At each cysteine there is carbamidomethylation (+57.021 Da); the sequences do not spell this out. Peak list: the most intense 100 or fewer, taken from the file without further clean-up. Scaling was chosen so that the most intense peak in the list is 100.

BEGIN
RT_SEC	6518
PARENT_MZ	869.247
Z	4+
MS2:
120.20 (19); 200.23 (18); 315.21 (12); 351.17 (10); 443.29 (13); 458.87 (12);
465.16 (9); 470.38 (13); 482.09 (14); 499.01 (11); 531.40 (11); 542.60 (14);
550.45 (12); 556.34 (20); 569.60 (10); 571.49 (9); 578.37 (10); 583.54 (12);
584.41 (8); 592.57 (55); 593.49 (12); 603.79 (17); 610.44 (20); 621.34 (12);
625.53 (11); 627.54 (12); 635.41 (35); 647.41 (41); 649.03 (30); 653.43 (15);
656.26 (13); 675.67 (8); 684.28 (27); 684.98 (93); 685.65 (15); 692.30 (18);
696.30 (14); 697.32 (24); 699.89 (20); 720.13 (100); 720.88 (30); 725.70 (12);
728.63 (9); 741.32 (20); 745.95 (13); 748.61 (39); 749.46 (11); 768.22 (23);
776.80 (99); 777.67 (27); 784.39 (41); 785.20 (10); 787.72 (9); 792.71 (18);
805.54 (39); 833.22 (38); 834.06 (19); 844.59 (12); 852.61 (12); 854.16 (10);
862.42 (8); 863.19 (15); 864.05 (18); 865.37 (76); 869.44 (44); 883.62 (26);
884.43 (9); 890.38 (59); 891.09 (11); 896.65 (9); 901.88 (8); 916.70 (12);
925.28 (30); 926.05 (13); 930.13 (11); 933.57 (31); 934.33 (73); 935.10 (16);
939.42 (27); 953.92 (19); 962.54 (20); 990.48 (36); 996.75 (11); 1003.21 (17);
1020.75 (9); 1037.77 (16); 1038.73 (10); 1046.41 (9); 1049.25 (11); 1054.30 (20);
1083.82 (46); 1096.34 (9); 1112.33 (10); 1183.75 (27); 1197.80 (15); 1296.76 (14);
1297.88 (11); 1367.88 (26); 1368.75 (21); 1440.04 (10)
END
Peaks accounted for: 647.41 [y7], 784.39 [y8], 883.62 [y9], 996.75 [y10], 499.01 [y10 2+], 542.60 [y11 2+], 720.13 [y15 2+], 776.80 [y16 2+], 833.22 [y17 2+], 890.38 [y18 2+], 933.57 [y19 2+], 990.48 [y20 2+], 1183.75 [b10], 592.57 [b10 2+], 649.03 [b11 2+], 748.61 [b13 2+], 315.21 [y3-H2O], 896.65 [b16-H2O 2+], 1054.30 [y21 2+ or b19 2+], 1367.88 [b12 or y14], 120.20 [immonium F], 785.20 [y8 M+1], 884.43 [y9 M+1]
ID: LLNDLRPTLFLAQLSNLLAGNISIVHGVTGASR (99%)
Modified residues: none | Chemical formula: C155H261N45O45 | Monoisotopic mass: 3472.9518 Da | Share of listed intensity explained: 35%

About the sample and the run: This one is from Methylorubrum extorquens PA1. Recorded for this sample: strain: PA1; material: bacterial cells. Proteins were digested with trypsin. These are HCD spectra acquired on Orbitrap Fusion. Fragment m/z values are accurate only to about 0.5.